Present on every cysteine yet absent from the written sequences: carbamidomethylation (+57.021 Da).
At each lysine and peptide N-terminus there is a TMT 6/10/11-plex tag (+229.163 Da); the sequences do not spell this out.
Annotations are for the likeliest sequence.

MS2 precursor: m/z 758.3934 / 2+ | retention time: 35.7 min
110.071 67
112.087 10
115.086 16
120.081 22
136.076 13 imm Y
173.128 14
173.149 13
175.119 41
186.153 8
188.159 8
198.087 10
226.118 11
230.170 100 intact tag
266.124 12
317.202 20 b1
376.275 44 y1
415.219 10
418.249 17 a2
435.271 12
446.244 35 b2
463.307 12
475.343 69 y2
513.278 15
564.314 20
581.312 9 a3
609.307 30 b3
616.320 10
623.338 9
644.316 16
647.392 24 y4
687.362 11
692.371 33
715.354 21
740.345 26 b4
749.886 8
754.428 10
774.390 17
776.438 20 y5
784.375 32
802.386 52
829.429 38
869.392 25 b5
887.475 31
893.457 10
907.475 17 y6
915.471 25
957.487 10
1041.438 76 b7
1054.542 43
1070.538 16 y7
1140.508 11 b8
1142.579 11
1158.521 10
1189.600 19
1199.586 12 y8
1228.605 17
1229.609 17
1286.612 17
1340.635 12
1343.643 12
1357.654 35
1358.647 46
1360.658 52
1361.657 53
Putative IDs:
1. SEYMEGDVK: 99%
Theoretical neutral mass: 1514.7692 Da | Matched intensity: 37% | Bond coverage: 7 of 8 | Protein match: Aminopeptidase N (Anpep, P97449) | Precursor neutral mass: 1514.772 Da | Residues whose order the peaks leave open: G6-D7

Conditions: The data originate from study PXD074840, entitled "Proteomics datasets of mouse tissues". Species: Mus musculus. Sample conditions: strain: C57BL/6N; sex: male and female mixed in TMT set. Proteolysis was carried out with trypsin. Instrument: Orbitrap Exploris 240 (fragmentation by HCD).